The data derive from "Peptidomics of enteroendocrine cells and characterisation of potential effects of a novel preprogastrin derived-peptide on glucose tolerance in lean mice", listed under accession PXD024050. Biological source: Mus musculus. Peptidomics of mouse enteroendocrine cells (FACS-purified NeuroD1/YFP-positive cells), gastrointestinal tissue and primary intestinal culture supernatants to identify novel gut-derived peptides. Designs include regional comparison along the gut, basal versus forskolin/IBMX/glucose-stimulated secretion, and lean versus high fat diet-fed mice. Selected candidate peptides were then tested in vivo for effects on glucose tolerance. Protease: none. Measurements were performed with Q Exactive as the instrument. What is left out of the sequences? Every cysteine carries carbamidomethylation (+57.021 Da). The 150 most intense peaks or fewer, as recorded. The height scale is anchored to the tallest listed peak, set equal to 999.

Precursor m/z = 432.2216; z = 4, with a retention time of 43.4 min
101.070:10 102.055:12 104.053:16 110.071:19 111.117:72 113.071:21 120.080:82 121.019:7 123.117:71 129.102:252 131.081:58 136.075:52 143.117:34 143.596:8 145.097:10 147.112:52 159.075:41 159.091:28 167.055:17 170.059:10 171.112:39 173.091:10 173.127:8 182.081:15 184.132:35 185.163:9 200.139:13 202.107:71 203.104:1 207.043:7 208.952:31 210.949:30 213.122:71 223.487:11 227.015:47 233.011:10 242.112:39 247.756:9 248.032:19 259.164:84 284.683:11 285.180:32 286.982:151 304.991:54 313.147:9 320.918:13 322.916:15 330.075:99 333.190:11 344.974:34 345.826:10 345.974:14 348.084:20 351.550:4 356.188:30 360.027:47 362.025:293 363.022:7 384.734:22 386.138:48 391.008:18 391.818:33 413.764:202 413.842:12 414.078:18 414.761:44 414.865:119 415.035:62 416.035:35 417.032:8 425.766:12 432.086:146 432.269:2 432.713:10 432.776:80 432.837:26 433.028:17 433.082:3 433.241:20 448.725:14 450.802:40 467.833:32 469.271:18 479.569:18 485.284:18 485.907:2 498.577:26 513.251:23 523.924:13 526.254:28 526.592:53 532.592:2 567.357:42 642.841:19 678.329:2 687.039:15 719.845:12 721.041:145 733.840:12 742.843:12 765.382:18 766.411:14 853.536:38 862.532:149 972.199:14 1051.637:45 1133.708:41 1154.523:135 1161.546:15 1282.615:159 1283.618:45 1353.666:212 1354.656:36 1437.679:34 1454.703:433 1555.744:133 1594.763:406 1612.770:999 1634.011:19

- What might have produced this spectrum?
  LGTTAKEEMERFWK (99%)

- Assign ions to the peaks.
  102.055 [imm. E] | 104.053 [imm. M] | 120.080 [imm. F] | 129.102 [y1-H2O+] | 131.081 [int. GT-CO] | 143.117 [a2+] | 145.097 [int. TA-CO] | 147.112 [y1+] | 159.075 [int. GT] | 159.091 [imm. W] | 171.112 [b2+] | 173.091 [int. TA] | 200.139 [int. AK] | 333.190 [y2+] | 448.725 [y6++] | 513.251 [y7++] | 1154.523 [y8+] | 1282.615 [y9+] | 1283.618 [y9+ isotope] | 1353.666 [y10+] | 1437.679 [y11-NH3+] | 1454.703 [y11+] | 1555.744 [y12+] | 1594.763 [y13-H2O+] | 1612.770 [y13+]

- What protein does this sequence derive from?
  Succinate dehydrogenase cytochrome b560 subunit, mitochondrial (Sdhc, Q9CZB0), residues 30 to 43.

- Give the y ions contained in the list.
  y1, y2, y6, y7, y8, y9, y10, y11, y12 and y13.

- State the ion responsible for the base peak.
  The peak at m/z 1612.770 is y13+: the last 13 residues (GTTAKEEMERFWK), charge 1+.

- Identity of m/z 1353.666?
  The ion y10+ accounts for m/z 1353.666: the last 10 residues (AKEEMERFWK), charge 1+.